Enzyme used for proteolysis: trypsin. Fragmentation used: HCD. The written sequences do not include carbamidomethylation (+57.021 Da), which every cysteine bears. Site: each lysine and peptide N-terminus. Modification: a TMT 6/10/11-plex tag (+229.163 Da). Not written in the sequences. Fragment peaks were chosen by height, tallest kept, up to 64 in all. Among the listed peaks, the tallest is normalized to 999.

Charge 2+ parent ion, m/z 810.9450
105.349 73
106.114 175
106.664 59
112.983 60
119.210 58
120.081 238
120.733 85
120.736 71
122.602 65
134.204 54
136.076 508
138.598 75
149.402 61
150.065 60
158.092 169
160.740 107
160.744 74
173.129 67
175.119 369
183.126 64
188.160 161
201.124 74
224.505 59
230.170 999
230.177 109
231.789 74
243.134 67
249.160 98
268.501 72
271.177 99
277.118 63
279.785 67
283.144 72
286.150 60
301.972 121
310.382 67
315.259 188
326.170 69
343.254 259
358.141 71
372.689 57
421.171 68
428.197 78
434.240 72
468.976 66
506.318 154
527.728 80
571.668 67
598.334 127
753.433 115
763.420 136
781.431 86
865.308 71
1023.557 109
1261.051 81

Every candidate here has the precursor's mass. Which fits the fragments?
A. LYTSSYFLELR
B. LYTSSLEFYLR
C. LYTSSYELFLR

B, sequence LYTSSLEFYLR. Matches among the b and y ions: 4 for A, 6 for B and 4 for C.

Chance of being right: 99%
Assignments:
| m/z | ion |
|---|---|
| 175.119 | y1 |
| 598.334 | y4 |
| 343.254 | b1 |
| 506.318 | b2 |
| 781.431 | b5 |
| 1023.557 | b7 |
| 158.092 | y1-NH3 |
| 271.177 | y2-NH3 |
| 434.240 | y3-NH3 |
| 763.420 | b5-H2O |
| 315.259 | a1 |
| 753.433 | a5 |
| 120.081 | imm F |
| 136.076 | imm Y |
| 230.170 | tag ion |